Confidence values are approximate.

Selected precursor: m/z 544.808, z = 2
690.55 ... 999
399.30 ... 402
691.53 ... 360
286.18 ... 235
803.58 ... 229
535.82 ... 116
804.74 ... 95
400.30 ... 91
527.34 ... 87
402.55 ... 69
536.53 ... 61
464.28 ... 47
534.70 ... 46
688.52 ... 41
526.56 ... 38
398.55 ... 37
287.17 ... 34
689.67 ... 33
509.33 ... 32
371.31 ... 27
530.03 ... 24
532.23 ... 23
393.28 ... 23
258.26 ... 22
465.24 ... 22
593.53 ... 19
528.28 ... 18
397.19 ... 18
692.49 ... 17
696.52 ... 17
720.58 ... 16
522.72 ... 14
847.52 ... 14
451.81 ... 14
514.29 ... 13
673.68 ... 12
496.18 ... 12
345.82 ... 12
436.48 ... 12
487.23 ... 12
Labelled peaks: 393.28 = y(3) +FAR, 690.55 = y(6) +PSI, 803.58 = y(7) +L, 402.55 = y(7)²⁺, 286.18 = b(3) +DGL, 399.30 = b(4) +L, 258.26 = a(3), 371.31 = a(4), 535.82 = precursor-H2O²⁺, 400.30 = b(4) isotope, 691.53 = y(6) isotope, 804.74 = y(7) isotope
Top candidate: DGLLPSIFAR
Assignment confidence: very strong, 99%
Alternative assignments: -
Mods: none; Calculated monoisotopic mass: 1087.6026 Da; Bond coverage: 3 of 9; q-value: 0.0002; Measured neutral mass: 1087.601 Da; Residues whose order the peaks leave open: D1-L3, P5-I7, F8-R10

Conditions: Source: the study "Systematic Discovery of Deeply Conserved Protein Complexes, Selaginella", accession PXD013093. The specimen is from Selaginella moellendorffii. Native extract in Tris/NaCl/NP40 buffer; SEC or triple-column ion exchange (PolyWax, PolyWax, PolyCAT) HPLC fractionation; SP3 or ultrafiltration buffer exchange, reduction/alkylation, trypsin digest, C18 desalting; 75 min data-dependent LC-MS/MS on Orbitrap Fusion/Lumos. The sample: run type: fraction series; material: green tissue; extract: native protein extract, size exclusion chromatography; fraction: SEC fraction 05. enzyme=trypsin. Data were collected on Orbitrap Fusion Lumos. Low-resolution MS/MS; allow 0.5 m/z on fragment masses.